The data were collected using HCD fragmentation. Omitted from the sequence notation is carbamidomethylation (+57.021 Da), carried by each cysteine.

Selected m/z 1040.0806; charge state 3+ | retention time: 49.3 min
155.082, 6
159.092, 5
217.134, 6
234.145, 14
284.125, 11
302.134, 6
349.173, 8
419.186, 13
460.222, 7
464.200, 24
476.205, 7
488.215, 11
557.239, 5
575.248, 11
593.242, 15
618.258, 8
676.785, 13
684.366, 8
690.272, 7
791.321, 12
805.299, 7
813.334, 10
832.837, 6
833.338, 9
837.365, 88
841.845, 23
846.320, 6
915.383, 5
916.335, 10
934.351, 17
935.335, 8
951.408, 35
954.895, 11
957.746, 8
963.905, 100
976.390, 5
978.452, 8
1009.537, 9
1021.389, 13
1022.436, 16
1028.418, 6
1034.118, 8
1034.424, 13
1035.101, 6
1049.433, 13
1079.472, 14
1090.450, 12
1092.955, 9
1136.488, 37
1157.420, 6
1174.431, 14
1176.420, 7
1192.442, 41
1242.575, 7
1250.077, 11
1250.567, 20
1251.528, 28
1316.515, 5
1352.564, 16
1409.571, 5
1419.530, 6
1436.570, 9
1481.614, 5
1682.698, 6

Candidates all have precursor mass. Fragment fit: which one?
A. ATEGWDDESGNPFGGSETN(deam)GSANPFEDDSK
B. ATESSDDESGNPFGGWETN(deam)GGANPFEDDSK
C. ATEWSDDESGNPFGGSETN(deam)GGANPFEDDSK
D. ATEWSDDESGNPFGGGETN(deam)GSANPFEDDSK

Answer: C (ATEWSDDESGNPFGGSETN(deam)GGANPFEDDSK). Matches among the b and y ions: 10 for A, 16 for B, 30 for C and 25 for D.

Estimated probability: 99%
Peaks accounted for: b2-H2O = 155.082; immonium W = 159.092; y2 = 234.145; b3-H2O = 284.125; b3 = 302.134; y3 = 349.173; y7^2 = 419.186; a4 = 460.222; y4 = 464.200; y8^2 = 476.205; b4 = 488.215; b5-H2O = 557.239; b5 = 575.248; y5 = 593.242; y13^2 = 676.785; b6 = 690.272; b7 = 805.299; y16^2 = 813.334; y17-H2O^2 = 832.837; y17-NH3^2 = 833.338; y7 = 837.365; y17^2 = 841.845; y18^2 = 915.383; b8-H2O = 916.335; b8 = 934.351; y8 = 951.408; y19-H2O^2 = 954.895; y19^2 = 963.905; y9 = 1022.436; y21^2 = 1049.433; y10 = 1079.472; y22^2 = 1092.955; y11 = 1136.488; b11-H2O = 1174.431; b11 = 1192.442; y12 = 1251.528; y13 = 1352.564; b13-NH3 = 1419.530; b13 = 1436.570; y14 = 1481.614; y17 = 1682.698